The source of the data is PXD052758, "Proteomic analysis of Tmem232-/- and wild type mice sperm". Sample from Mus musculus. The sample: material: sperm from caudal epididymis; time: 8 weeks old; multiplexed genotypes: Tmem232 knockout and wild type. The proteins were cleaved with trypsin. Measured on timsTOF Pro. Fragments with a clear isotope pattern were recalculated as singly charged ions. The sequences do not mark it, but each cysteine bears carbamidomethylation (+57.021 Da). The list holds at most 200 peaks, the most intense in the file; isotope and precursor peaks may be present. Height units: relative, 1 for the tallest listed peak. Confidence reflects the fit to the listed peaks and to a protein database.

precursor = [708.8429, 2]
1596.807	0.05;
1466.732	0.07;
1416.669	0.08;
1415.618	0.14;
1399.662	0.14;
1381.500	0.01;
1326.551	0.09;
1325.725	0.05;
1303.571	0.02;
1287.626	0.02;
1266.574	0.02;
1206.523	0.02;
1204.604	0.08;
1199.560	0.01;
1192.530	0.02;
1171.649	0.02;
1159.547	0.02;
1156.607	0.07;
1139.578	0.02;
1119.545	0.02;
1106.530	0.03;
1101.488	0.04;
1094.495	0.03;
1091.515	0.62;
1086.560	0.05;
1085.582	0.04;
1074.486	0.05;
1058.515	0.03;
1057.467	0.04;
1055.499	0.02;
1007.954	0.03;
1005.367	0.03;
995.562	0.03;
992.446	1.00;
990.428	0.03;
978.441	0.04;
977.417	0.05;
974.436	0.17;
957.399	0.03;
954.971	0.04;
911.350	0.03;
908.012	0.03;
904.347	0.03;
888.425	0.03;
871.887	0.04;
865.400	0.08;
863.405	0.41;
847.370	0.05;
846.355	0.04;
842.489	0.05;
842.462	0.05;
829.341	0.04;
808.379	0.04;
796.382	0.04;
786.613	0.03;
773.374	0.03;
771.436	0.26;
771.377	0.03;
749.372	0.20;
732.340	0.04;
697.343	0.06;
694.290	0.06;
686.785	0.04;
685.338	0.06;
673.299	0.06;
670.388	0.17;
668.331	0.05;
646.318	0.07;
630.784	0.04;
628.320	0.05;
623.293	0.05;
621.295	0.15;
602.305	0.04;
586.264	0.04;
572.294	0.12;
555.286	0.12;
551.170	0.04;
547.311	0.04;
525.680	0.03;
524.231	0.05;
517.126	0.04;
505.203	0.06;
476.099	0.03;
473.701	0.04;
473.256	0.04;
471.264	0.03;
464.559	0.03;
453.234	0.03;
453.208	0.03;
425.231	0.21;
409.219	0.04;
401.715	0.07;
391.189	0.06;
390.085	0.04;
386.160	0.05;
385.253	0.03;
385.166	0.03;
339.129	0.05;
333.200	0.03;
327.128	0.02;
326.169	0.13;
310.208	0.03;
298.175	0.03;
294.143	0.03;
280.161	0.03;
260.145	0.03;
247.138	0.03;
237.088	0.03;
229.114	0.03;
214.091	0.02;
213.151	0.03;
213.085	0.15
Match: (+26.02)-ADIVENQVMDTR (prob. 0.90)
Modifications: an acetaldehyde adduct on the N-terminus
Monoisotopic mass: 1415.6715 Da
Bonds covered: 7 of 11
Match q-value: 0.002
Source protein: Glutathione S-transferase Mu 1 (Gstm1, P10649)
Location: 97-108
Organism: Mus musculus
Order not shown by the fragments: A1-D2, V8-M9, D10-R12
What each peak is: 213.085 [b2+], 214.091 [b2+ 13C], 298.175 [a3+], 326.169 [b3+], 391.189 [y3+], 425.231 [b4+], 505.203 [y4-NH3+], 621.295 [y5+], 668.331 [b6+], 732.340 [y6-NH3+], 749.372 [y6+], 796.382 [b7+], 863.405 [y7+], 974.436 [y8-H2O+], 992.446 [y8+], 1074.486 [y9-NH3+], 1091.515 [y9+], 1204.604 [y10+], 1416.669 [prec+]